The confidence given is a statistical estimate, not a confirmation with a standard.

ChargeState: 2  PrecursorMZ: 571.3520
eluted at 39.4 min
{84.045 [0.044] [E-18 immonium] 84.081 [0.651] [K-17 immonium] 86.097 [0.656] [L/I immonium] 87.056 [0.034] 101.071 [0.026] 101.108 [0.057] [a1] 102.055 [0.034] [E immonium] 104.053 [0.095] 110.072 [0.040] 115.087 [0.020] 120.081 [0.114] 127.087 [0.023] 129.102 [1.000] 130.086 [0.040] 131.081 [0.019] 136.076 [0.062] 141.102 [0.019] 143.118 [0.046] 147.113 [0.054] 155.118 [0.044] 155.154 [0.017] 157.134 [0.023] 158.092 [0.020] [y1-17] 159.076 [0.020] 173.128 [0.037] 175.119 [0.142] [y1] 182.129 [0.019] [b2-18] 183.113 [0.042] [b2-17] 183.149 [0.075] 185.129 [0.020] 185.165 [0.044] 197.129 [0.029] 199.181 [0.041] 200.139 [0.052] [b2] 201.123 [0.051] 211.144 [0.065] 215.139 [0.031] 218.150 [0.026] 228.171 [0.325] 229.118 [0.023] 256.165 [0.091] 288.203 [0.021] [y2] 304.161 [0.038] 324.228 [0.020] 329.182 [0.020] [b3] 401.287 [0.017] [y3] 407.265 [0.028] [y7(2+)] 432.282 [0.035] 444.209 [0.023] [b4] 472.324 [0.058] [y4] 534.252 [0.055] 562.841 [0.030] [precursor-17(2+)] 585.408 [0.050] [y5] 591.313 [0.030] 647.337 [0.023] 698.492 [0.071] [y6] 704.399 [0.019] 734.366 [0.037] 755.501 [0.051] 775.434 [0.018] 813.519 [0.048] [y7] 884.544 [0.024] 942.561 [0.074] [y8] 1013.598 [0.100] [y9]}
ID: KAEDLLALLR - confident, 99%
Modified residues: none
Error: +2.4 ppm
Share of listed intensity explained: 44%
Cleavages seen: 9 of 9
From protein: Recombination-associated protein RdgC (rdgC, B6EK88)
Neutral mass: 1140.689 Da
Residues the ladder does not order: none
Probably co-isolated: KYDAIIAAMSITEER/3 at m/z 570.96, with 304.161 y2 | 534.252 y4 | 591.313 b5 | 647.337 y5 | 704.399 b6 | 734.366 y6 | 775.434 b7

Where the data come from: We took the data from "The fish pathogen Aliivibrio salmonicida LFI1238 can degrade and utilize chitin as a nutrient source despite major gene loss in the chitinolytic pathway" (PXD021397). The sample was taken from Aliivibrio salmonicida LFI1238. Sample conditions: strain: LFI1238; medium: minimal medium with 1% beta-chitin as sole carbon source; time: mid-exponential phase. Protease: trypsin. MS instrument: Q Exactive | fragmentation: HCD.